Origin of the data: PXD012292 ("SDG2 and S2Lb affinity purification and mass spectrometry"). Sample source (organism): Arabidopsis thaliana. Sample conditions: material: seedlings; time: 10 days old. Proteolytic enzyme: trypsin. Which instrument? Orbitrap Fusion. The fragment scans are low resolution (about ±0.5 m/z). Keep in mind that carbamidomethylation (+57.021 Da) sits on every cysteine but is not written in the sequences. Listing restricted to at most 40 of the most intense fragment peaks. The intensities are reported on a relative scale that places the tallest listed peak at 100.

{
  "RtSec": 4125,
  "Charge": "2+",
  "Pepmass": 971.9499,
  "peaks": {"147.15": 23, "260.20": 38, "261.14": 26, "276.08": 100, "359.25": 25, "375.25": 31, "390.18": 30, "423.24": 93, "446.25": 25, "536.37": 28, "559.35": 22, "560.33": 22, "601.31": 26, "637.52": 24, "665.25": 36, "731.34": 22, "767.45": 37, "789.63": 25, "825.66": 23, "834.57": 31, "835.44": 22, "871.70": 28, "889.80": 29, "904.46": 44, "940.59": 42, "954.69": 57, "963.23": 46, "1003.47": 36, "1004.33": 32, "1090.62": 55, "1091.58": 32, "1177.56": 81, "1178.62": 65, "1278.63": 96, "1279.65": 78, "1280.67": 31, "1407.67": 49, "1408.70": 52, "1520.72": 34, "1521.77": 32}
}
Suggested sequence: FQM(+15.99)LETSSVDDDLADLK
Confidence in the match: confident, 99%
Mods: oxidation on M3; Chemical formula: C82H131N19O33S; Calculated mass: 1941.8877 Da; Error: -1.3 ppm; Bonds covered: 13 of 16; Measured neutral mass: 1941.885 Da; Stretches of unproven order: F1-Q2
Assigned peaks: {"147.15": "y(1)", "260.20": "y(2)", "276.08": "b(2)", "375.25": "y(3)", "423.24": "b(3)", "446.25": "y(4)", "536.37": "b(4)", "559.35": "y(5)", "665.25": "b(5)", "825.66": "y(15)-H2O++", "834.57": "y(15)++", "904.46": "y(8)", "963.23": "precursor-H2O++", "1003.47": "y(9)", "1090.62": "y(10)", "1091.58": "y(10) isotope", "1177.56": "y(11)", "1178.62": "y(11) isotope", "1278.63": "y(12)", "1279.65": "y(12) isotope", "1407.67": "y(13)", "1408.70": "y(13) isotope", "1520.72": "y(14)", "1521.77": "y(14) isotope"}